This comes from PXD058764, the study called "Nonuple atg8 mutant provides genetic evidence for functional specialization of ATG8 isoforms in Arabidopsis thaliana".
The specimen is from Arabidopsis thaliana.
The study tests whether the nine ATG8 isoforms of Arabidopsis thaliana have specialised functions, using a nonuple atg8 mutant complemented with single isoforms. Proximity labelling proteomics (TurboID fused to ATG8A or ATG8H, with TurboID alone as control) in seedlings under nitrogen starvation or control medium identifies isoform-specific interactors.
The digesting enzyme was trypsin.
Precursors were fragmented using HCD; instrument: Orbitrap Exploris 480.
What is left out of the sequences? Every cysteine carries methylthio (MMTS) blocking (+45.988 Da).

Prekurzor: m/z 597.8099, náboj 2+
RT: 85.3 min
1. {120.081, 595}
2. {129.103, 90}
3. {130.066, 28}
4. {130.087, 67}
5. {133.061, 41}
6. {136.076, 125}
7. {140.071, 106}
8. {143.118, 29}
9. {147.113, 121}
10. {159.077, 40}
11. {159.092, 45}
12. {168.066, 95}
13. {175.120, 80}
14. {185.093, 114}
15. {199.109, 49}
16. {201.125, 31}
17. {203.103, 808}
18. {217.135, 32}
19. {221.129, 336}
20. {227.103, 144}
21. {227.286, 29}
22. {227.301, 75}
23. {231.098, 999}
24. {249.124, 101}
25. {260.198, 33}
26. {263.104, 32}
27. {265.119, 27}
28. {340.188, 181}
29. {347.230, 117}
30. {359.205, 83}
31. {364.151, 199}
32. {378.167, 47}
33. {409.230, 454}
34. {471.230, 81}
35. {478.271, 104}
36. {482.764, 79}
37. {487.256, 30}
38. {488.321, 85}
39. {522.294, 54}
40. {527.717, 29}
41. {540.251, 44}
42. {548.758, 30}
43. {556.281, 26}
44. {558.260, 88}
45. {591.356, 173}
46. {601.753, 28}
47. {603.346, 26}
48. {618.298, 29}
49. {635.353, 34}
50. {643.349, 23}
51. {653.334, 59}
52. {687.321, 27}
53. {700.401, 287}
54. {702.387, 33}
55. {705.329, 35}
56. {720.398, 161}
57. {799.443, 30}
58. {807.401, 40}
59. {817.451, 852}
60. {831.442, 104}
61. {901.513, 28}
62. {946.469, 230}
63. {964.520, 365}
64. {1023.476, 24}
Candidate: TEFPELMSIK, probability 99%
Mods: none | Molecular formula: C54H87N11O17S | Monoisotopic mass: 1193.6002 Da | Precursor error: +4.2 ppm
Identified fragments:
ion	m/z
F immonium	120.081
y1-H2O	129.103
y1-NH3	130.087
y1	147.113
int. PE-CO	199.109
int. SI	201.125
a2	203.103
int. PE	227.103
b2	231.098
y2	260.198
int. PEL	340.188
y3	347.230
b3	378.167
y7++	409.230
int. PELM	471.230
y4	478.271
y8++	482.764
int. FPEL	487.256
int. PELMS	558.260
y5	591.356
y6-H2O	702.387
y6	720.398
y7-H2O	799.443
y7	817.451
y8	964.520